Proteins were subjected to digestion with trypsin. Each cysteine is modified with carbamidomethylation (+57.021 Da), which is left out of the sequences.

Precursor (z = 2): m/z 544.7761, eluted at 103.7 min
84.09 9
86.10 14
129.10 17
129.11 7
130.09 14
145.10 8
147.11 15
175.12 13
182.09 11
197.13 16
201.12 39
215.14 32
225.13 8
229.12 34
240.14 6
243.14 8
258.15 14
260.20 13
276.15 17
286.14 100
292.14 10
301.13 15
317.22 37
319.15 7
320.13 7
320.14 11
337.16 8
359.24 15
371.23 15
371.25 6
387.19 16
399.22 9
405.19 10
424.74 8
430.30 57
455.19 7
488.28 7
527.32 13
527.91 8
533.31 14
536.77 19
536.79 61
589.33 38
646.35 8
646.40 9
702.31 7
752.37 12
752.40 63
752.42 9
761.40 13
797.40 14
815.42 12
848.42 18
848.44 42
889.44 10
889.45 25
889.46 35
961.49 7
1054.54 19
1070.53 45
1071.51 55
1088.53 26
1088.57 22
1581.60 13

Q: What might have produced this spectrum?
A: QAHYTEALR
Match probability: 99%

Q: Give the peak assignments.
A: 175.12 y1, 359.24 y3, 488.28 y4, 589.33 y5, 752.40 y6, 889.45 y7, 337.16 b3, 182.09 b2-H2O, 319.15 b3-H2O, 320.13 b3-NH3, 292.14 b5-H2O²⁺

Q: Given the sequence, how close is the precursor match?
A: Error in ppm: -3.1 (calculated m/z 544.7778).

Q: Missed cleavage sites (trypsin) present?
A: Missed sites: 0.

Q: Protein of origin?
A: Uncharacterized protein (A0A6F8EWI3, Helicobacter pylori), residues 23 to 31.

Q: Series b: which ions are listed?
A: b3.